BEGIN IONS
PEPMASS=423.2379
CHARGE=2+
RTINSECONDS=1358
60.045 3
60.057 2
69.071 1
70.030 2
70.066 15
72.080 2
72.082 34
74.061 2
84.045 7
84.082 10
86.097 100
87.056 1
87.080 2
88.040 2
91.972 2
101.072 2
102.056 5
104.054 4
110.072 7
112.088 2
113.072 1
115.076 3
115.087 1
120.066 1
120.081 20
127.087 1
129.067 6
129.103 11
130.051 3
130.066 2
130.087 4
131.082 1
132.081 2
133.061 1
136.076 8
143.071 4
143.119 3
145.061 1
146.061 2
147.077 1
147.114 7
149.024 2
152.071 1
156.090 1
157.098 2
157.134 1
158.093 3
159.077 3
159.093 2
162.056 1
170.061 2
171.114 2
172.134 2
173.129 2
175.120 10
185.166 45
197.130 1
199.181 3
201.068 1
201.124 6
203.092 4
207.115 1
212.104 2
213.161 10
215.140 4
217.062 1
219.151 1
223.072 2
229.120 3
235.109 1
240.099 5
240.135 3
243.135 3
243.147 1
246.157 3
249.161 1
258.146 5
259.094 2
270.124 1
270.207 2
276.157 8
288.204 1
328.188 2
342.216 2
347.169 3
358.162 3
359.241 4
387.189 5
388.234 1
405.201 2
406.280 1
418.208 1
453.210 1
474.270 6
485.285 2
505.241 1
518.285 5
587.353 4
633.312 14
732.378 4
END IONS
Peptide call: LVDIEEK
Chance of being right: 85%
Other possibilities: LVDEIEK, probability 15%
PTMs: none
Calculated mass: 844.4542 Da
Cleavages seen: 6 of 6
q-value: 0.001
Neutral mass: 844.461 Da
Residues whose order the peaks leave open: none
Matched peaks (first sequence):
Imm-V 72.082
Imm-E-H2O 84.045
Imm-K-NH3 84.082
Imm-L/I 86.097
Imm-D 88.040
Imm-E 102.056
y1-H2O+ 129.103
y1-NH3+ 130.087
y1+ 147.114
a2+ 185.166
internal DI-CO 201.124
b2+ 213.161
internal IE-CO 215.140
internal DI 229.120
internal IE 243.135
y2-H2O+ 258.146
internal EE 259.094
y2+ 276.157
b3+ 328.188
internal DIE 358.162
y3-H2O+ 387.189
y3+ 405.201
y4+ 518.285
y5+ 633.312
y6+ 732.378

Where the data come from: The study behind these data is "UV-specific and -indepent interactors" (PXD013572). Derived from Homo sapiens. Sample details: strain: U2OS Flp-In/T-REx; material: cells, chromatin-enriched fraction; treatment: UV-C irradiation; dose: 20 J/m2; time: 1 h after UV; medium: DMEM with 10% fetal bovine serum. The protein sample was treated with trypsin for digestion. Spectra from Q Exactive, fragmentation method HCD.